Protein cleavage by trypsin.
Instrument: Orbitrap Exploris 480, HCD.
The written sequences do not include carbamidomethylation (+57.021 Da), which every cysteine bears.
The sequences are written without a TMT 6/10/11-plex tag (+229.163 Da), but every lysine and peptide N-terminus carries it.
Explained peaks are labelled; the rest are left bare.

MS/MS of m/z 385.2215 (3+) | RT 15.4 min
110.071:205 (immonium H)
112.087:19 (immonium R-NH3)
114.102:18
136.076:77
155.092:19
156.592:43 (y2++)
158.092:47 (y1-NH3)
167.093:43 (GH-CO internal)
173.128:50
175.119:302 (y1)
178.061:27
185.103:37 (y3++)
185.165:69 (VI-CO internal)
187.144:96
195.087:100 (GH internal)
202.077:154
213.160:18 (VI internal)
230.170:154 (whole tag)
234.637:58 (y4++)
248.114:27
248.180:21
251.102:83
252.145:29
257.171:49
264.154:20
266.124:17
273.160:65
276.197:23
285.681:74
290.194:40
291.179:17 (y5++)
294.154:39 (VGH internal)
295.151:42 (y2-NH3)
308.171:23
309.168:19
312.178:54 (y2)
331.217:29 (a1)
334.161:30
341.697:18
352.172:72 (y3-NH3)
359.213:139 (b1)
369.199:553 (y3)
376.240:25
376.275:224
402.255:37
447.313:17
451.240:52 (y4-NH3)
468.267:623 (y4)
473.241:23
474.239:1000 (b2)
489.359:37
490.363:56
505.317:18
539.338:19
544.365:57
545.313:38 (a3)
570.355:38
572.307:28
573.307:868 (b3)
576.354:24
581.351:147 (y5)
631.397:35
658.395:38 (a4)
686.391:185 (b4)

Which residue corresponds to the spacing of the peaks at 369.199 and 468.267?
The step is 99.068; valine (V) has residue mass 99.068 and matches it.

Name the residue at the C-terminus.
Arginine, i.e. R.

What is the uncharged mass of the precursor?
The neutral mass is 1152.643 Da, from (m/z − 1.00728) × 3.

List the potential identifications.
EN[Deamidated]VIVGHR
Match probability: 0.99

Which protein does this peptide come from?
DNA-directed RNA polymerase subunit beta' (rpoC, A0A1Z3W9B4, Chryseobacterium indologenes), residues 1389 to 1396 (not unique: other genes encoding it, 1).

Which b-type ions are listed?
b1, b2, b3 and b4.